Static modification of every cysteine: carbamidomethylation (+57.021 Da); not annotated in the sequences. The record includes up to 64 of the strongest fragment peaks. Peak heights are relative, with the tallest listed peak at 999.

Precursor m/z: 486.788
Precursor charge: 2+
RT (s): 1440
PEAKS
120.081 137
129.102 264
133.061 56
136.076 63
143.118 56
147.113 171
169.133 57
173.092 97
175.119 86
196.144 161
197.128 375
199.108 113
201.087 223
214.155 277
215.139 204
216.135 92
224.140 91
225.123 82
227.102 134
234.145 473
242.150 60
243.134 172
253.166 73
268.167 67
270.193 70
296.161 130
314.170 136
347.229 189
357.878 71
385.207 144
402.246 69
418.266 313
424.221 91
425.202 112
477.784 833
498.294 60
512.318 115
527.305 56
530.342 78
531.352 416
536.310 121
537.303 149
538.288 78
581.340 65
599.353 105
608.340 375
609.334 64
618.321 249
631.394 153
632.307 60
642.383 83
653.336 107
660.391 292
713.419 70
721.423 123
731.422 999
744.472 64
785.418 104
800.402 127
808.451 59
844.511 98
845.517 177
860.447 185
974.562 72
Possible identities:
- QLAELAISK: 99%
Elemental formula: C43H77N11O14 | Share of listed intensity explained: 66% | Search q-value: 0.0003 | Residues the ladder does not order: none
Peak assignments:
  731.42 y7
  477.78 parent-H2O++
  234.15 y2
  531.35 y5
  608.34 b6-H2O
  418.27 y4
  660.39 y6
  214.16 a2
  129.10 y1-H2O
  201.09 int. AE
  215.14 int. EL-CO
  347.23 y3
  243.13 int. EL
  147.11 y1
  537.30 b5-H2O
  385.21 int. AELA
  314.17 int. LAE
  296.16 b3-NH3
  721.42 b7-H2O
  425.20 b4-NH3
  844.51 y8
  173.09 int. AE-CO
  216.14 y2-H2O
  224.14 b2-H2O
  424.22 b4-H2O
  642.38 y6-H2O
  225.12 b2-NH3
  538.29 b5-NH3
  713.42 y7-H2O
  242.15 b2
  808.45 b8-H2O

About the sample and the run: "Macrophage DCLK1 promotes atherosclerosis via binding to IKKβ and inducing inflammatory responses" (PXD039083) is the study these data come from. Source organism: Homo sapiens. Experimental condition: strain: HEK293T; material: cell lysate immunoprecipitate; genotype: Flag-DCLK1 overexpression; extract: co-immunoprecipitation. For digestion, trypsin was used. The spectra come from Q Exactive Plus, and fragmentation was by HCD.